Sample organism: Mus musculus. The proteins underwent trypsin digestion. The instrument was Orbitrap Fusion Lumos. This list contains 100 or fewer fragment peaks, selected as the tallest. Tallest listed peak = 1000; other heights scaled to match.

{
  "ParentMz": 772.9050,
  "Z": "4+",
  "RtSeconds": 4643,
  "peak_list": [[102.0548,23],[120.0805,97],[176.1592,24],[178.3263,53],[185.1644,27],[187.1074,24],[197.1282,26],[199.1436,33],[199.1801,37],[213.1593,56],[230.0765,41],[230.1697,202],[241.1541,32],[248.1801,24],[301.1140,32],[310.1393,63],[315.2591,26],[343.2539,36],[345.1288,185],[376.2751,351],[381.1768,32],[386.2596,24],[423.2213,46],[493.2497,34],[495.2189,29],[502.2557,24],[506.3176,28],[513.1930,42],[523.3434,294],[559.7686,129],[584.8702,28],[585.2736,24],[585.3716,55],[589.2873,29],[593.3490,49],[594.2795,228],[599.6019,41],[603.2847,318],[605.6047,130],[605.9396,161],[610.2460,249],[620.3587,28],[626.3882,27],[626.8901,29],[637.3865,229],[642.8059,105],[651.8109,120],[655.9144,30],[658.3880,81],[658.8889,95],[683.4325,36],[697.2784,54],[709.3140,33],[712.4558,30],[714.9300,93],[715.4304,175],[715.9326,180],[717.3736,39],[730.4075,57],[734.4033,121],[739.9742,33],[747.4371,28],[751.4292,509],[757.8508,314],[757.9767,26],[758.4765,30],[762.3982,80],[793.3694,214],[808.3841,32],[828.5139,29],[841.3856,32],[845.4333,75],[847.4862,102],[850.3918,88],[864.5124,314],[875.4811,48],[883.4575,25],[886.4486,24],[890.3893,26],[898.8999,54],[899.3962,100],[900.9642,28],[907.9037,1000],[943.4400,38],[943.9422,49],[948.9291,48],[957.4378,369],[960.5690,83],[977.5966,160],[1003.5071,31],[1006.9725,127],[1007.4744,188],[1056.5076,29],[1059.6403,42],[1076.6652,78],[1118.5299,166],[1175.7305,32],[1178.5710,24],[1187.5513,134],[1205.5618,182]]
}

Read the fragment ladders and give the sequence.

From precursor m/z 772.9050 and charge 4+, the neutral mass comes to 3087.591 Da.

We read the y series from the C-terminus, starting from water plus a proton (19.018):
y1 376.2751: +357.2573 = K(+229.16)
y2 523.3434: +147.0683 = F
y3 637.3865: +114.0431 = N
y4 751.4292: +114.0427 = N
y5 864.5124: +113.0832 = L/I
y6 977.5966: +113.0842 = L/I
y7 1076.6652: +99.0686 = V
y8 1175.7305: +99.0653 = V
Gap between the last y ion and the whole peptide (MH+): 1912.87 = a stretch of undetermined residues

b series (read from the N-terminus; start 1.007, a proton):
b1 343.2539: +342.2466 = L/I with the terminal +229.16
b2 506.3176: +163.0637 = Y
b3 593.3490: +87.0314 = S
b4 730.4075: +137.0585 = H
b5 845.4333: +115.0258 = D
b7 1003.5071: +158.0738 = possibly A + S, or G + T
b8 1118.5299: +115.0228 = D
b9 1205.5618: +87.0319 = S

Between the cleavages of b 1205.5618 and y 1175.7305, by the precursor mass: 708.31 = a stretch of undetermined residues

Combined: [TMT6plex]-LYSHD(158.0738 Da)DS(708.31 Da)VVLLNNFK[TMT6plex]. These steps give only the mass of each gap. Leu and Ile weigh the same, so both are written L.

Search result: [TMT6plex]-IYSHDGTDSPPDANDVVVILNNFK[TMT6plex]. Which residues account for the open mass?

GT weighs 158.069, for the gap of 158.0738.
PPDANDV weighs 708.308, for the gap of 708.31.
Total: 3087.592 Da calculated, 3087.591 Da from the precursor.

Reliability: 99%
Ions assigned:
376.2751: y1
523.3434: y2
637.3865: y3
751.4292: y4
864.5124: y5
977.5966: y6
1076.6652: y7
1175.7305: y8
343.2539: b1
506.3176: b2
593.3490: b3
730.4075: b4
845.4333: b5
423.2213: b5++
1003.5071: b7
502.2557: b7++
1118.5299: b8
559.7686: b8++
1205.5618: b9
603.2847: b9++
651.8109: b10++
757.8508: b12++
793.3694: b13++
850.3918: b14++
907.9037: b15++
957.4378: b16++
1006.9725: b17++
1056.5076: b18++
620.3587: y3-NH3
734.4033: y4-NH3
847.4862: y5-NH3
960.5690: y6-NH3
1059.6403: y7-NH3
493.2497: b7-H2O++
1187.5513: b9-H2O
594.2795: b9-H2O++
642.8059: b10-H2O++
841.3856: b14-H2O++
898.8999: b15-H2O++
899.3962: b15-NH3++
948.9291: b16-NH3++
315.2591: a1
185.1644: int(VI-CO)
199.1436: int(VV)
213.1593: int(VI)
230.0765: int(ND)
301.1140: int(DAN)
310.1393: int(PPD)
381.1768: int(PPDA)
495.2189: int(PPDAN)
513.1930: int(PDAND)
610.2460: int(PPDAND)
120.0805: imm. F
230.1697: whole tag
1007.4744: b17++ 13C